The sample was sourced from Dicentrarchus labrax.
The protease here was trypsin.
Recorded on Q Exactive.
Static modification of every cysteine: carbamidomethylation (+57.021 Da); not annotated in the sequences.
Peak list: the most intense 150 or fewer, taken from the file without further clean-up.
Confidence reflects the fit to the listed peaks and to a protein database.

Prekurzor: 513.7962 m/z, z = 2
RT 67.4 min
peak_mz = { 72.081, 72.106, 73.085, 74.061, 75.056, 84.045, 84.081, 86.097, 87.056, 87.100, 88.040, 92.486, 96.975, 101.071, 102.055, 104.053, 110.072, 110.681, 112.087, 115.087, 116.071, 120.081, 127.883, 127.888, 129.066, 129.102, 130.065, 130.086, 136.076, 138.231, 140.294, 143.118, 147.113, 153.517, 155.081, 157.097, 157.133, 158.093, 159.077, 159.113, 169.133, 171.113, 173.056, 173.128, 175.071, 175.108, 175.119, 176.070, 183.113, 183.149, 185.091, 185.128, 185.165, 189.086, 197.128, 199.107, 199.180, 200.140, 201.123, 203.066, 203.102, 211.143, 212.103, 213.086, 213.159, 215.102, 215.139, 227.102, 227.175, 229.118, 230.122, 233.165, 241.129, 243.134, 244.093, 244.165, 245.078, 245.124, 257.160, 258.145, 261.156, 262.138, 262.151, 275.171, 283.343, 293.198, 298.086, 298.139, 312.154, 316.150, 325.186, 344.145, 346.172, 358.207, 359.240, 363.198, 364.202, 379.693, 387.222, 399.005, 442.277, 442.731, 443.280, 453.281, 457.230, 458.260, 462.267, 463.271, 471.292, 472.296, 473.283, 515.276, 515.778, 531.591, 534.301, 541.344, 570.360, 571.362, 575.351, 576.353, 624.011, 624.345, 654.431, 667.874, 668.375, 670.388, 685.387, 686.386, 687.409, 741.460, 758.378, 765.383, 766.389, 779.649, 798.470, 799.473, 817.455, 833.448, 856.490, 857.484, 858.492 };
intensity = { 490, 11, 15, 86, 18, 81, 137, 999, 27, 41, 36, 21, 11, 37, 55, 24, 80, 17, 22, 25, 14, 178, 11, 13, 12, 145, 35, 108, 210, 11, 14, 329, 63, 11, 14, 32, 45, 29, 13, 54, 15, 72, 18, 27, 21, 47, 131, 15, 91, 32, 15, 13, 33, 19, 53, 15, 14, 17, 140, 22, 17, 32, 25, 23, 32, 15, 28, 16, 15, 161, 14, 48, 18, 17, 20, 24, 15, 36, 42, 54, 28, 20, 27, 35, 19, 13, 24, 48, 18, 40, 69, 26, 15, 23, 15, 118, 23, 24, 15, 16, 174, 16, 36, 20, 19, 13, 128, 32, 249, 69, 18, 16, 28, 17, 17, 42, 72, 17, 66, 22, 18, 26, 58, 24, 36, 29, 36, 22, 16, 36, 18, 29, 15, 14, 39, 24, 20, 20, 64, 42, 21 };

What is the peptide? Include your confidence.
LDLDVPVQK [firm, 99%]

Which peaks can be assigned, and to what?
y1	147.113
y2	275.171
y4	471.292
y5	570.360
y6	685.387
y7	798.470
b2	229.118
b4	457.230
y1-18	129.102
y1-17	130.086
y2-18	257.160
y2-17	258.145
y4-18	453.281
a2	201.123
internal DVP	312.154
internal PVQ	325.186
internal DLD	344.145
V immonium	72.081
Q-17 immonium	84.045
K-17 immonium	84.081
L/I immonium	86.097
D immonium	88.040
Q immonium	101.071
V immonium isotope	73.085
L/I immonium isotope	87.100
b2 isotope	230.122
y4 isotope	472.296
y5 isotope	571.362
y6 isotope	686.386
y7 isotope	799.473